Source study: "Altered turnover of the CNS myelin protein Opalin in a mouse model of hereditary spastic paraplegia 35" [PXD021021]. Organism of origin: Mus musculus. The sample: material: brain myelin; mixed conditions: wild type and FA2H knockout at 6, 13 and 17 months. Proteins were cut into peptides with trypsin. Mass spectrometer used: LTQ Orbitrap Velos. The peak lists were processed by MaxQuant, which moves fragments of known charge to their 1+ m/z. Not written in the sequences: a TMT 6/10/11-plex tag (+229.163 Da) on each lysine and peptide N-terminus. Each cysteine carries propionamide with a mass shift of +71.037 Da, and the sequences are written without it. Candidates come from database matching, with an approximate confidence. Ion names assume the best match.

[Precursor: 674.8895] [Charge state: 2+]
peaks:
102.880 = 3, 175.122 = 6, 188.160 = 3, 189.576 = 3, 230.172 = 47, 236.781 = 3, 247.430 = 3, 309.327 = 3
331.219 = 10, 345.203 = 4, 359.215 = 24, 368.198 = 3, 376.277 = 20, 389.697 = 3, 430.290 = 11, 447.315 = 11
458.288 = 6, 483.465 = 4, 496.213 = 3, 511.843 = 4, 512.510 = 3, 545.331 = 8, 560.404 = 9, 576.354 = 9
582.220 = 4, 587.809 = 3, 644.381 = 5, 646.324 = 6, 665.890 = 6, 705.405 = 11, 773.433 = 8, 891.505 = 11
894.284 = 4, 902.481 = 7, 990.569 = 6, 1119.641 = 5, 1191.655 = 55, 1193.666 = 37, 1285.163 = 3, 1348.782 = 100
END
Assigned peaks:
376.28 → y_1
447.32 → y_2
576.35 → y_3
705.41 → y_4
891.51 → y_6
990.57 → y_7
359.22 → b_1
458.29 → b_2
644.38 → b_4
773.43 → b_5
902.48 → b_6
331.22 → a_1
430.29 → a_2
665.89 → parent-H2O^2+
1348.78 → parent
230.17 → tag ion
ID: Q[Deamidated]VSVEEAK, probability 0.99
Modifications: deamidation on Q1 | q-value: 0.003 | Source protein: Ras-related protein Ral-A (Rala, P63321) | Organism: Mus musculus | Precursor neutral mass: 1347.764 Da